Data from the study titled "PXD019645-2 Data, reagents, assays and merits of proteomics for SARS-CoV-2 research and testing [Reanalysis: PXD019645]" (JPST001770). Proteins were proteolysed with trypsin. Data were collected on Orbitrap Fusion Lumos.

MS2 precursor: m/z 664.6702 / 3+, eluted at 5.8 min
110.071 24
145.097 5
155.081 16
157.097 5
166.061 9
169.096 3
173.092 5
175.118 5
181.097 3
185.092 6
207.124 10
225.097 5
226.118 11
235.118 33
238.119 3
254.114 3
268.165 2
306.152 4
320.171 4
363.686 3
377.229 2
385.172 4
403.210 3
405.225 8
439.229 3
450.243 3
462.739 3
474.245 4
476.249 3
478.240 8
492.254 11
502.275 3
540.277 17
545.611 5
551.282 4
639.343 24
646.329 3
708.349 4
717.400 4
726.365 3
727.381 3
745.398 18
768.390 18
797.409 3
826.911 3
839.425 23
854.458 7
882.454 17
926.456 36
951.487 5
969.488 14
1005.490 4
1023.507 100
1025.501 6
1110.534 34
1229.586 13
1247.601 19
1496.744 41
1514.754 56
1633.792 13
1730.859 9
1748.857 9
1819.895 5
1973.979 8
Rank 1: ATAPHPAVHSPSAEVTYTR
Assignment confidence: 99%
Also possible: none
Chemical formula: C87H134N26O28 | Calculated monoisotopic mass: 1990.9861 Da | Mass error: +1.3 ppm | Explained intensity: 89% | Cleavages seen: 14 of 18 | Observed mass: 1990.989 Da | Order taken from the database: A1-T2, P4-H5, P6-A7, Y17-T18
Marked peaks: Imm-H = 110.071, a(2)+ = 145.097, b(2)-H2O+ = 155.081, internal-SP-CO = 157.097, internal-AP = 169.096, b(2)+ = 173.092, y(1)+ = 175.118, internal-SP = 185.092, internal-PH-CO = 207.124, internal-HS = 225.097, b(3)-H2O+ = 226.118, internal-PH = 235.118, internal-PAV = 268.165, internal-PSAE = 385.172, internal-APHP = 403.210, internal-HPAV = 405.225, y(3)+ = 439.229, a(5)+ = 450.243, b(5)+ = 478.240, internal-PAVHS = 492.254, internal-PHPAV = 502.275, y(4)+ = 540.277, y(5)+ = 639.343, b(7)+ = 646.329, a(8)+ = 717.400, b(8)-H2O+ = 727.381, b(8)+ = 745.398, y(6)+ = 768.390, y(7)+ = 839.425, a(9)+ = 854.458, b(9)+ = 882.454, y(8)+ = 926.456, b(10)+ = 969.488, y(9)-H2O+ = 1005.490, y(9)+ = 1023.507, y(10)+ = 1110.534, y(11)-H2O+ = 1229.586, y(11)+ = 1247.601, y(14)-H2O+ = 1496.744, y(14)+ = 1514.754, y(15)-H2O+ = 1633.792, y(16)-H2O+ = 1730.859, y(16)+ = 1748.857, y(17)+ = 1819.895